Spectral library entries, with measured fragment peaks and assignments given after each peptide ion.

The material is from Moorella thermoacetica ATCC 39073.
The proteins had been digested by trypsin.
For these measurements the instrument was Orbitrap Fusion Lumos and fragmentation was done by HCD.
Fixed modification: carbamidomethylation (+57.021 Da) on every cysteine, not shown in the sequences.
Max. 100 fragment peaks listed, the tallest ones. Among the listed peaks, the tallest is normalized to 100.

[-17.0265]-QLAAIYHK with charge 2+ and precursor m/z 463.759
110.072 23 Imm-H
120.081 17
129.066 4
129.102 19 y1-H2O+
130.087 14 y1-NH3+
136.076 30 Imm-Y
141.066 4
143.082 10 internal-AA
143.118 5
147.113 27 y1+
156.077 10
157.134 13 internal-LA-CO
158.093 5
166.061 5
169.134 6
171.149 28
175.119 26
178.253 10
183.113 5
185.128 8 internal-LA
185.165 4
187.144 15
193.097 26
197.128 65 a2+
199.144 9
201.087 8
201.123 5
207.113 4 b2-H2O+
215.139 4
217.137 6
218.150 5
221.092 10
225.123 14 b2+
228.135 5
245.131 4
249.160 5
251.151 4
256.166 4 internal-LAA
262.152 4
266.161 33 y2-H2O+
268.166 31 a3+
272.171 4
273.135 12 internal-YH-CO
280.663 12 y4++
284.102 9
284.172 76 y2+
286.141 4
296.161 84 b3+
300.157 6
301.129 61 internal-YH
316.182 25 y5++
319.140 9
331.233 7
334.177 7
339.203 17 a4+
349.185 9 b4-H2O+
351.700 29 y6++
360.029 8
367.198 48 b4+
399.226 4
412.200 4
414.213 27 internal-IYH
429.225 11 y3-H2O+
432.226 5
441.213 4
447.235 100 y3+
452.288 5 a5+
454.719 5
457.259 8
480.283 8 b5+
485.251 11 internal-AIYH
503.264 5
515.352 5
528.290 7
542.311 7 y4-H2O+
556.293 7
560.319 90 y4+
574.299 4
588.311 4
593.308 36
613.348 6
630.379 9
631.357 85 y5+
648.377 4
653.363 6
654.352 12
669.302 5
700.380 4
702.394 46 y6+
706.390 23
712.369 7
729.456 16
731.365 5
755.354 4
798.412 4
827.418 5
828.399 14
829.416 9
855.428 5
903.469 22
Confidence in the match: 99%

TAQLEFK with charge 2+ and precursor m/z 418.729
110.071 1
120.081 6 Imm-F
127.087 4
129.066 2
129.102 16 y1-H2O+
130.086 8 y1-NH3+
136.076 2
145.097 100 a2+
145.108 1
147.100 1
147.113 20 y1+
155.082 2 b2-H2O+
159.113 1
173.075 1
173.092 27 b2+
173.128 4
175.119 3
178.249 6
183.077 3
186.124 1
187.144 8
190.118 2
196.145 3
197.129 9
200.103 10 internal-AQ
201.123 2
204.135 7
214.155 5 internal-QL-CO
215.140 4 internal-LE-CO
224.139 5
225.124 6 internal-LE-H2O
231.114 2
232.141 2
234.145 1
242.150 8 internal-QL
243.134 8 internal-LE
249.124 2 internal-EF-CO
275.102 1
276.171 7 y2-H2O+
277.119 2 internal-EF
283.140 2 b3-H2O+
294.153 1
294.181 53 y2+
301.151 5 b3+
305.182 6
313.188 4 internal-AQL
323.681 9 y5-H2O++
324.178 2
326.173 2
351.179 3
353.182 9 internal-QLE-H2O
354.166 10
359.691 1 y6-NH3++
371.192 12 internal-QLE
390.204 2 internal-LEF
400.253 2
405.214 23 y3-H2O+
406.210 1
409.725 1 p-H2O++
414.234 1 b4+
423.223 14 y3+
425.208 2
442.231 3 internal-AQLE
472.256 1
498.279 1
500.250 4
501.239 1
518.259 4 internal-QLEF
525.267 1 b5-H2O+
536.308 30 y4+
589.300 1
613.309 1
623.316 5
628.350 1
629.329 1
635.351 2
646.233 1
646.356 19 y5-H2O+
647.340 41 y5-NH3+
664.367 26 y5+
700.368 4
735.404 23 y6+
827.435 1
Confidence in the match: 99%